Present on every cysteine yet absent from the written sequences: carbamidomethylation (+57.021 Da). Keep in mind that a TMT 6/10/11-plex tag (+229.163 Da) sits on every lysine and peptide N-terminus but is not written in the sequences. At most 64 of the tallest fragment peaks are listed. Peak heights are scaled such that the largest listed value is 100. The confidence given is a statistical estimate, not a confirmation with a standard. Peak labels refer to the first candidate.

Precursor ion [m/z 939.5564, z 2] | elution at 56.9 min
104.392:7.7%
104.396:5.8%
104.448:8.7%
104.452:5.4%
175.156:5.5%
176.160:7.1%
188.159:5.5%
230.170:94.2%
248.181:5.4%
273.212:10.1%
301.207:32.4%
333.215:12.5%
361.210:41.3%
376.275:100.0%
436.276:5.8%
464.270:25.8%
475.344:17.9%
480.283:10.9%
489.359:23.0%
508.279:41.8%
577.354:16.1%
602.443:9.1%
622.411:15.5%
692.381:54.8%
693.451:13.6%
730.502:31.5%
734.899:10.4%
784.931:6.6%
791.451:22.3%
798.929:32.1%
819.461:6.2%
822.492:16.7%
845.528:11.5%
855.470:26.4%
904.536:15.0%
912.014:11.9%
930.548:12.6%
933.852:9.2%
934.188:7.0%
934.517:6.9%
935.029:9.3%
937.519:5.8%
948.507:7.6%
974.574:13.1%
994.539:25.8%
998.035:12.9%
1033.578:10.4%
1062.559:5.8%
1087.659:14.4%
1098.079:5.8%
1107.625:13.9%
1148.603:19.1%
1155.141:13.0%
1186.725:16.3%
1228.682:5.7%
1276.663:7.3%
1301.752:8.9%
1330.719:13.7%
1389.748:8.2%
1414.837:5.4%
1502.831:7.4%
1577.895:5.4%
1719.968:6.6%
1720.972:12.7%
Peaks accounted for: [(376.275, "y1"), (489.359, "y2"), (602.443, "y3"), (730.502, "y4"), (845.528, "y5"), (974.574, "y6"), (1087.659, "y7"), (1186.725, "y8"), (1301.752, "y9"), (1414.837, "y10"), (1577.895, "y11"), (301.207, "b1"), (464.270, "b2"), (577.354, "b3"), (692.381, "b4"), (791.451, "b5"), (904.536, "b6"), (1033.578, "b7"), (1148.603, "b8"), (1276.663, "b9"), (1389.748, "b10"), (1502.831, "b11"), (273.212, "a1"), (436.276, "a2"), (930.548, "precursor-H2O++"), (230.170, "whole tag")]
What it could be:
1. AYLDVLEDQLLK: 0.99
Mods: only the fixed ones | Chemical formula: C81[13C]8H146N16[15N]2O25 | Precursor neutral mass: 1877.098 Da | Order not shown by the fragments: none

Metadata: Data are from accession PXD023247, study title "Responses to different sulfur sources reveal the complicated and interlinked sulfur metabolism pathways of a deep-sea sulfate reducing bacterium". In terms of species, the sample is from Oceanidesulfovibrio marinus. Digestion enzyme: trypsin. Acquired on Q Exactive Plus with HCD.